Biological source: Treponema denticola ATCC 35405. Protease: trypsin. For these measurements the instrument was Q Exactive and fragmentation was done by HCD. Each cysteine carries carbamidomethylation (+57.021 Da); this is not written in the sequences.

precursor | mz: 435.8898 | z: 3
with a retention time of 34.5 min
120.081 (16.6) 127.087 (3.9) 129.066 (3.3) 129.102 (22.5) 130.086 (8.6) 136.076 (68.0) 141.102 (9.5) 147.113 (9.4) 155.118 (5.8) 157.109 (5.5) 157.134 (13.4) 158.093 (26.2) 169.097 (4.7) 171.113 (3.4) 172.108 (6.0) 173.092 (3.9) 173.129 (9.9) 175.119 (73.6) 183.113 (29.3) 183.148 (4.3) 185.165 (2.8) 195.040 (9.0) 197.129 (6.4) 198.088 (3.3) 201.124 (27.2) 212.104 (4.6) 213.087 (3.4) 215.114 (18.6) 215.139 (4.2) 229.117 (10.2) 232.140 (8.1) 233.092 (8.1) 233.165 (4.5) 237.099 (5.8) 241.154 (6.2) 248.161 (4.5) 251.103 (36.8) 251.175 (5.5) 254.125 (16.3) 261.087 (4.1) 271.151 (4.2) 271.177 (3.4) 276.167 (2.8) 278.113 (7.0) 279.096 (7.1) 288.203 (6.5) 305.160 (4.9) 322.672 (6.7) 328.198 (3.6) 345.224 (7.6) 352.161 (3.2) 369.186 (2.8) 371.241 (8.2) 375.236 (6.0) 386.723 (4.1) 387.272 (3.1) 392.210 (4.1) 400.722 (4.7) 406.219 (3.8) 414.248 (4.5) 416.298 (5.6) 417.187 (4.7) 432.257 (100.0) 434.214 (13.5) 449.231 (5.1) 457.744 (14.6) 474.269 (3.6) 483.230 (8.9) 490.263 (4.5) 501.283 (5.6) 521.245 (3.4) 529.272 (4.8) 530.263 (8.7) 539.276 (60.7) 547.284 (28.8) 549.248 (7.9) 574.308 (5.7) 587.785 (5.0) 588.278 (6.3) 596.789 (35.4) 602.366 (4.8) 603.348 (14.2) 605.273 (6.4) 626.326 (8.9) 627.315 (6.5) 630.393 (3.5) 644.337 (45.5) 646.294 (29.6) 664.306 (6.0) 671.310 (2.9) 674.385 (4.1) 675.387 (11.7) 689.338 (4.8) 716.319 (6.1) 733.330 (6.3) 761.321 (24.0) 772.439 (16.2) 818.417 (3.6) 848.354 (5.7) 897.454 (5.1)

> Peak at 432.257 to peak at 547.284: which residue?
Observed difference: 115.027. Matching residue: aspartate (D). Residue mass: 115.027.

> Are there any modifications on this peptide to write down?
No.

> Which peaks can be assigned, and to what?
y_1 +R 175.119; y_2 +G 232.140; y_3 +I 345.224; y_4 +S 432.257; y_5 +D 547.284; y_6 +P 644.337; y_6++ 322.672; y_7++ +R 400.722; y_8++ +N 457.744; y_9++ +Y 539.276; y_10++ +D 596.789; b_2 +LD 229.117; y_1-H2O 157.109; y_1-NH3 158.093; y_2-NH3 215.114; y_3-NH3 328.198; y_4-H2O 414.248; y_5-H2O 529.272; y_5-NH3 530.263; y_6-H2O 626.326; y_6-NH3 627.315; y_7-NH3++ 392.210; y_8-NH3 897.454; y_8-NH3++ 449.231; y_10-H2O++ 587.785; y_10-NH3++ 588.278; a_2 201.124; int. IG 171.113; int. PD 213.087; int. DY-CO 251.103; int. NR 271.151; int. YN 278.113; int. DY 279.096; int. RPD 369.186; int. YNR 434.214; int. NRPD 483.230; Imm-Y 136.076

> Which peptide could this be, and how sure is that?
LDYNRPDSIGR
How sure: 99%

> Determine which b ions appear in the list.
b2.

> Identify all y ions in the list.
y1, y2, y3, y4, y5, y6, y7, y8, y9 and y10.

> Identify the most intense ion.
The identity of the m/z 432.257 peak is y_4: the last 4 residues (SIGR), charge 1+.